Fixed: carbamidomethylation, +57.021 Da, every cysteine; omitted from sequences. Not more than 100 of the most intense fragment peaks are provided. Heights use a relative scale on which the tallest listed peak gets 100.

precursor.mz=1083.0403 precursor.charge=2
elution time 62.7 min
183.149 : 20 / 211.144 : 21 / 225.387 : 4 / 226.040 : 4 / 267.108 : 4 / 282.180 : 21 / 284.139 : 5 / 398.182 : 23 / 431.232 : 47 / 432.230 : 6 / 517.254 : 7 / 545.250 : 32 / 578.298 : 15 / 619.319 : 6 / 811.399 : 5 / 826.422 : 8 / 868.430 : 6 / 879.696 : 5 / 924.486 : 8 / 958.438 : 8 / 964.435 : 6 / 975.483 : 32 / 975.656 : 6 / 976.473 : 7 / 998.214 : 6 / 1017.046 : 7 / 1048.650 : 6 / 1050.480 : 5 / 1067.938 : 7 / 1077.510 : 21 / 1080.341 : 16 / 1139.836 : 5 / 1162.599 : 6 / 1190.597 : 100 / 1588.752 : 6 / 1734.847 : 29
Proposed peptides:
* HEPVGVCGQIIPWNFPLAM - highly likely
Modifications: only the fixed ones | Formula: C100H149N25O25S2 | Monoisotopic mass: 2164.0598 Da | Matched intensity: 76% | Backbone bonds with an ion: 7 of 18 | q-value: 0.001 | From protein: Aldehyde dehydrogenase domain-containing protein (NEZAVI_LOCUS14082, A0A9P0HQM2) | Residues: 627-645 | Organism: Nezara viridula | Residues whose order the peaks leave open: H1-E2, P3-V6, C7-Q9, P12-N14, P16-M19
Peaks accounted for: 183.149 internal IP-CO; 211.144 internal IP; 267.108 b2; 282.180 internal PLA; 284.139 internal PW; 398.182 internal PWN; 431.232 y4; 545.250 internal PWNF; 578.298 y5; 619.319 b6; 958.438 y8-NH3; 964.435 b9; 975.483 y8; 1077.510 b10; 1162.599 a11; 1190.597 b11; 1734.847 b15

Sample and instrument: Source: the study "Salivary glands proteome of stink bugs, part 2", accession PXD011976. The analysed material came from Nezara viridula. Experimental condition: material: salivary glands; sex and stage: mature female; extract: soluble protein extract, trypsin digest. The sample was digested using trypsin. Measured on Q Exactive Plus.